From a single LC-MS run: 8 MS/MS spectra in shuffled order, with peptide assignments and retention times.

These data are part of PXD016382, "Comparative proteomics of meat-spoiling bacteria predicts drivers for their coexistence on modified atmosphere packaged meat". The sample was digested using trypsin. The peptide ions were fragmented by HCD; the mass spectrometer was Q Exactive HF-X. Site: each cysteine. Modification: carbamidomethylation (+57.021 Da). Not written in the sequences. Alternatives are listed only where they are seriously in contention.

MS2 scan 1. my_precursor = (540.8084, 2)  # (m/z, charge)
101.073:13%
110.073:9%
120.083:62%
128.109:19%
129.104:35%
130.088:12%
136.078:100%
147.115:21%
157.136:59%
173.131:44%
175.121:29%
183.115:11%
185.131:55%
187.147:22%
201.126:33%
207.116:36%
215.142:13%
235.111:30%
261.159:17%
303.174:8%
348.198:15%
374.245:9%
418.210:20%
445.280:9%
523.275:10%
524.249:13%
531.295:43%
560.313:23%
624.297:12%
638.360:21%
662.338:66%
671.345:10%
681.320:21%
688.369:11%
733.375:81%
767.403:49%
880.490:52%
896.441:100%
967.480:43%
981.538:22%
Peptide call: VTIETNYLK
ID confidence: 0.99
Close rivals: n/a
Assignments:
101.073:13% [unknown]
110.073:9% [unknown]
120.083:62% [unknown]
128.109:19% [unknown]
129.104:35% [y1-H2O]
130.088:12% [y1-NH3]
136.078:100% [immonium Y]
147.115:21% [y1]
157.136:59% [unknown]
173.131:44% [a2]
175.121:29% [unknown]
183.115:11% [b2-H2O]
185.131:55% [unknown]
187.147:22% [unknown]
201.126:33% [b2]
207.116:36% [unknown]
215.142:13% [unknown]
235.111:30% [unknown]
261.159:17% [unknown]
303.174:8% [unknown]
348.198:15% [unknown]
374.245:9% [unknown]
418.210:20% [unknown]
445.280:9% [unknown]
523.275:10% [unknown]
524.249:13% [unknown]
531.295:43% [unknown]
560.313:23% [unknown]
624.297:12% [unknown]
638.360:21% [y5]
662.338:66% [unknown]
671.345:10% [unknown]
681.320:21% [unknown]
688.369:11% [unknown]
733.375:81% [unknown]
767.403:49% [y6]
880.490:52% [y7]
896.441:100% [unknown]
967.480:43% [unknown]
981.538:22% [y8]
Likely also present: IAYAMLQDR (2+, m/z 540.79): y1 175.121, b2 185.131, b3 348.198, y3 418.210, y4 531.295, y5 662.338, y6 733.375, y7 896.441, y8 967.480
Recorded at 43.1 min

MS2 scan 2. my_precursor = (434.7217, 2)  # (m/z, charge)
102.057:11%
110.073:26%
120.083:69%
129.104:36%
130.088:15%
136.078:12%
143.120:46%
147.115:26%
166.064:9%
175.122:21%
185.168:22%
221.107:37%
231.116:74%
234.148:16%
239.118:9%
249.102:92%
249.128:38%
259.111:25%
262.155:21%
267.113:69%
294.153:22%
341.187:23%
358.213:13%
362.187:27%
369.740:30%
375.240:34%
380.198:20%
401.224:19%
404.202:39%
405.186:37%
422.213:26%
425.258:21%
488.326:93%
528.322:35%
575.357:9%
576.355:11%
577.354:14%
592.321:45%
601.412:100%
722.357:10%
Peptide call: EFGIQM[Oxidation]K
ID confidence: 0.99
Close rivals: n/a
Assignments:
102.057:11% [a1]
110.073:26% [unknown]
120.083:69% [immonium F]
129.104:36% [unknown]
130.088:15% [y1-NH3]
136.078:12% [unknown]
143.120:46% [unknown]
147.115:26% [y1]
166.064:9% [unknown]
175.122:21% [unknown]
185.168:22% [unknown]
221.107:37% [unknown]
231.116:74% [unknown]
234.148:16% [unknown]
239.118:9% [unknown]
249.102:92% [unknown]
249.128:38% [a2]
259.111:25% [b2-H2O]
262.155:21% [unknown]
267.113:69% [unknown]
294.153:22% [y2]
341.187:23% [unknown]
358.213:13% [unknown]
362.187:27% [unknown]
369.740:30% [unknown]
375.240:34% [unknown]
380.198:20% [unknown]
401.224:19% [unknown]
404.202:39% [unknown]
405.186:37% [y3-NH3]
422.213:26% [y3]
425.258:21% [unknown]
488.326:93% [unknown]
528.322:35% [unknown]
575.357:9% [unknown]
576.355:11% [unknown]
577.354:14% [unknown]
592.321:45% [y5]
601.412:100% [unknown]
722.357:10% [y6-NH3]
Recorded at 34.8 min

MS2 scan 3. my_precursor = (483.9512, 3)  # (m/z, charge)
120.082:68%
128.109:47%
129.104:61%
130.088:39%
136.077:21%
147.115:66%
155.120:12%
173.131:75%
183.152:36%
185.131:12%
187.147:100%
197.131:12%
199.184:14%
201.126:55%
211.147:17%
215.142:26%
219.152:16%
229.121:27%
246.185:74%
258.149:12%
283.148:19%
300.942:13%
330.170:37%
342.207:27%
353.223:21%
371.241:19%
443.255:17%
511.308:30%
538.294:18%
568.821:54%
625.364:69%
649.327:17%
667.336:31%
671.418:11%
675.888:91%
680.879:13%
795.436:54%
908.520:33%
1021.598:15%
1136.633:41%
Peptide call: VTIDLLKEYEVK
ID confidence: 0.99
Close rivals: n/a
Assignments:
120.082:68% [unknown]
128.109:47% [unknown]
129.104:61% [y1-H2O]
130.088:39% [y1-NH3]
136.077:21% [immonium Y]
147.115:66% [y1]
155.120:12% [unknown]
173.131:75% [a2]
183.152:36% [unknown]
185.131:12% [unknown]
187.147:100% [internal-TI-CO]
197.131:12% [internal-TI-H2O]
199.184:14% [unknown]
201.126:55% [b2]
211.147:17% [unknown]
215.142:26% [internal-TI]
219.152:16% [unknown]
229.121:27% [internal-ID]
246.185:74% [y2]
258.149:12% [internal-KE]
283.148:19% [unknown]
300.942:13% [unknown]
330.170:37% [internal-TID]
342.207:27% [internal-IDL]
353.223:21% [unknown]
371.241:19% [unknown]
443.255:17% [internal-TIDL]
511.308:30% [y8^2]
538.294:18% [y4]
568.821:54% [y9^2]
625.364:69% [y10^2]
649.327:17% [y5-H2O]
667.336:31% [y5]
671.418:11% [unknown]
675.888:91% [y11^2]
680.879:13% [unknown]
795.436:54% [y6]
908.520:33% [y7]
1021.598:15% [y8]
1136.633:41% [y9]
Recorded at 52.2 min

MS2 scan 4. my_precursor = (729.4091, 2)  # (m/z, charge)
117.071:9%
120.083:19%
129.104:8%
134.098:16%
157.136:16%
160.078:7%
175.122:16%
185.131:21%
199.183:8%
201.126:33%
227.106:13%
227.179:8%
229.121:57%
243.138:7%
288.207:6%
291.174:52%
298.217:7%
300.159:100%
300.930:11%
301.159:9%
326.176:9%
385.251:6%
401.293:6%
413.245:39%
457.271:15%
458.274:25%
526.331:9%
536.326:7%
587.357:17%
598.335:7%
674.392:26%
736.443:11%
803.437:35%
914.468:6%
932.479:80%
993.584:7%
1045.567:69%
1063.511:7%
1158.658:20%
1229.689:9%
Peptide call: DLALLEESGELIR
ID confidence: 0.99
Close rivals: n/a
Assignments:
117.071:9% [unknown]
120.083:19% [unknown]
129.104:8% [unknown]
134.098:16% [unknown]
157.136:16% [internal-LA-CO]
160.078:7% [unknown]
175.122:16% [y1]
185.131:21% [internal-LA]
199.183:8% [internal-LL-CO]
201.126:33% [a2]
227.106:13% [unknown]
227.179:8% [internal-LL]
229.121:57% [b2]
243.138:7% [internal-LE]
288.207:6% [y2]
291.174:52% [unknown]
298.217:7% [internal-LAL]
300.159:100% [b3]
300.930:11% [unknown]
301.159:9% [unknown]
326.176:9% [unknown]
385.251:6% [a4]
401.293:6% [y3]
413.245:39% [b4]
457.271:15% [unknown]
458.274:25% [unknown]
526.331:9% [b5]
536.326:7% [unknown]
587.357:17% [y5]
598.335:7% [unknown]
674.392:26% [y6]
736.443:11% [unknown]
803.437:35% [y7]
914.468:6% [y8-H2O]
932.479:80% [y8]
993.584:7% [unknown]
1045.567:69% [y9]
1063.511:7% [unknown]
1158.658:20% [y10]
1229.689:9% [y11]
Recorded at 59.7 min

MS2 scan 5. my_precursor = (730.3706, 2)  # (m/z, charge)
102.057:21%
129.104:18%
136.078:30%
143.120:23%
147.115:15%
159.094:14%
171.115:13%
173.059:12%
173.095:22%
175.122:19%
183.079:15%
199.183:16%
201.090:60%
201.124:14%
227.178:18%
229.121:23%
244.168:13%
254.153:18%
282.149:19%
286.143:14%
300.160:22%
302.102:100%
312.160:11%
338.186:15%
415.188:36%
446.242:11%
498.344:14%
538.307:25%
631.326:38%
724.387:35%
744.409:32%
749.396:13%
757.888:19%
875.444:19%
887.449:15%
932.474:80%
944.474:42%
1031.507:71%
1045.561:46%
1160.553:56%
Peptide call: DGEILGMIGQNGAGK
ID confidence: 0.90
Close rivals: n/a
Assignments:
102.057:21% [immonium E]
129.104:18% [y1-H2O]
136.078:30% [unknown]
143.120:23% [unknown]
147.115:15% [y1]
159.094:14% [unknown]
171.115:13% [unknown]
173.059:12% [b2]
173.095:22% [unknown]
175.122:19% [unknown]
183.079:15% [unknown]
199.183:16% [unknown]
201.090:60% [unknown]
201.124:14% [unknown]
227.178:18% [unknown]
229.121:23% [unknown]
244.168:13% [unknown]
254.153:18% [unknown]
282.149:19% [unknown]
286.143:14% [unknown]
300.160:22% [unknown]
302.102:100% [b3]
312.160:11% [unknown]
338.186:15% [unknown]
415.188:36% [b4]
446.242:11% [y5]
498.344:14% [unknown]
538.307:25% [unknown]
631.326:38% [y7]
724.387:35% [unknown]
744.409:32% [y8]
749.396:13% [unknown]
757.888:19% [unknown]
875.444:19% [y9]
887.449:15% [unknown]
932.474:80% [y10]
944.474:42% [unknown]
1031.507:71% [unknown]
1045.561:46% [y11]
1160.553:56% [unknown]
Likely also present: EAVESGYWSLYR (2+, m/z 730.36): y1 175.122, b2 201.090, b3 300.160, y2 338.186, y4 538.307, y5 724.387, y6 887.449, y7 944.474, y8 1031.507, y9 1160.553
Recorded at 50.7 min

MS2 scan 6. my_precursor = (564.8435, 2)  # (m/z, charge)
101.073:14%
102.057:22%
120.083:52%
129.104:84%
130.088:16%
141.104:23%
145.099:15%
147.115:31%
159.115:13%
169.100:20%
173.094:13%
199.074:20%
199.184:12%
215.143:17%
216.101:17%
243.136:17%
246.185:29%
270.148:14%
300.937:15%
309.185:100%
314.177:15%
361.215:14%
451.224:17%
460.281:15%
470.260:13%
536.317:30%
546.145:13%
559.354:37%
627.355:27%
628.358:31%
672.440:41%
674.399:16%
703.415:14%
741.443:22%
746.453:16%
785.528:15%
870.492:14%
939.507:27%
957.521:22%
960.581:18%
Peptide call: GATNLIVVDVK
ID confidence: 0.99
Close rivals: n/a
Assignments:
101.073:14% [a2]
102.057:22% [unknown]
120.083:52% [unknown]
129.104:84% [y1-H2O]
130.088:16% [y1-NH3]
141.104:23% [unknown]
145.099:15% [unknown]
147.115:31% [y1]
159.115:13% [unknown]
169.100:20% [unknown]
173.094:13% [unknown]
199.074:20% [unknown]
199.184:12% [unknown]
215.143:17% [unknown]
216.101:17% [unknown]
243.136:17% [unknown]
246.185:29% [y2]
270.148:14% [unknown]
300.937:15% [unknown]
309.185:100% [unknown]
314.177:15% [internal-VVD]
361.215:14% [y3]
451.224:17% [unknown]
460.281:15% [y4]
470.260:13% [unknown]
536.317:30% [unknown]
546.145:13% [unknown]
559.354:37% [y5]
627.355:27% [unknown]
628.358:31% [unknown]
672.440:41% [y6]
674.399:16% [unknown]
703.415:14% [unknown]
741.443:22% [unknown]
746.453:16% [unknown]
785.528:15% [y7]
870.492:14% [unknown]
939.507:27% [unknown]
957.521:22% [unknown]
960.581:18% [unknown]
Recorded at 49.1 min

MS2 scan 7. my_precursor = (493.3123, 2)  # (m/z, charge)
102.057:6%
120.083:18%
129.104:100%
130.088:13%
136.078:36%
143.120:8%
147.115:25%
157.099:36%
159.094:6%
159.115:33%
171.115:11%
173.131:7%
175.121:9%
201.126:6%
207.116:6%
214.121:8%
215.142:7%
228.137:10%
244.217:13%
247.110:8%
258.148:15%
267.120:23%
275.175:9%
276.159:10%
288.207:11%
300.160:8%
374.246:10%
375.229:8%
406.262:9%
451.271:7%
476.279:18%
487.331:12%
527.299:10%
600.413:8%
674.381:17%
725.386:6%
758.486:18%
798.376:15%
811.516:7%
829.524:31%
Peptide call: GVAGTILVQK
ID confidence: 0.99
Close rivals: n/a
Assignments:
102.057:6% [unknown]
120.083:18% [unknown]
129.104:100% [a2]
130.088:13% [y1-NH3]
136.078:36% [unknown]
143.120:8% [internal-VA-CO]
147.115:25% [y1]
157.099:36% [b2]
159.094:6% [unknown]
159.115:33% [unknown]
171.115:11% [internal-VA]
173.131:7% [unknown]
175.121:9% [unknown]
201.126:6% [unknown]
207.116:6% [unknown]
214.121:8% [unknown]
215.142:7% [internal-TI]
228.137:10% [b3]
244.217:13% [unknown]
247.110:8% [unknown]
258.148:15% [y2-NH3]
267.120:23% [unknown]
275.175:9% [y2]
276.159:10% [unknown]
288.207:11% [unknown]
300.160:8% [unknown]
374.246:10% [y3]
375.229:8% [unknown]
406.262:9% [y8-H2O^2]
451.271:7% [unknown]
476.279:18% [unknown]
487.331:12% [y4]
527.299:10% [unknown]
600.413:8% [y5]
674.381:17% [unknown]
725.386:6% [unknown]
758.486:18% [y7]
798.376:15% [unknown]
811.516:7% [y8-H2O]
829.524:31% [y8]
Recorded at 40.6 min

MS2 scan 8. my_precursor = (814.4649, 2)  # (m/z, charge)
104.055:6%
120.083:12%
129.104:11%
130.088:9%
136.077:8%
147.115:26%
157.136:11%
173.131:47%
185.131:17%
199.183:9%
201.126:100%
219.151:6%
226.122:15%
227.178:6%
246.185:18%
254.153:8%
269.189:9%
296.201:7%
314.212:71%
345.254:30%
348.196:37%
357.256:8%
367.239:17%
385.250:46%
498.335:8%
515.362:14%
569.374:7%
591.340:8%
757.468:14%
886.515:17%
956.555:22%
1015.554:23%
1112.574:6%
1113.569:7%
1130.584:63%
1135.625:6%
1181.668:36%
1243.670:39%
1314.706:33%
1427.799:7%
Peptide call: SLLALDEENQGIVVK
ID confidence: 0.90
Close rivals: n/a
Assignments:
104.055:6% [unknown]
120.083:12% [unknown]
129.104:11% [y1-H2O]
130.088:9% [y1-NH3]
136.077:8% [unknown]
147.115:26% [y1]
157.136:11% [internal-LA-CO]
173.131:47% [a2]
185.131:17% [internal-LA]
199.183:9% [internal-LL-CO]
201.126:100% [b2]
219.151:6% [unknown]
226.122:15% [unknown]
227.178:6% [internal-LL]
246.185:18% [y2]
254.153:8% [unknown]
269.189:9% [unknown]
296.201:7% [b3-H2O]
314.212:71% [b3]
345.254:30% [y3]
348.196:37% [unknown]
357.256:8% [a4]
367.239:17% [b4-H2O]
385.250:46% [b4]
498.335:8% [b5]
515.362:14% [y5]
569.374:7% [unknown]
591.340:8% [unknown]
757.468:14% [y7]
886.515:17% [y8]
956.555:22% [unknown]
1015.554:23% [y9]
1112.574:6% [y10-H2O]
1113.569:7% [y10-H2O+i]
1130.584:63% [y10]
1135.625:6% [unknown]
1181.668:36% [unknown]
1243.670:39% [y11]
1314.706:33% [y12]
1427.799:7% [y13]
Recorded at 52.8 min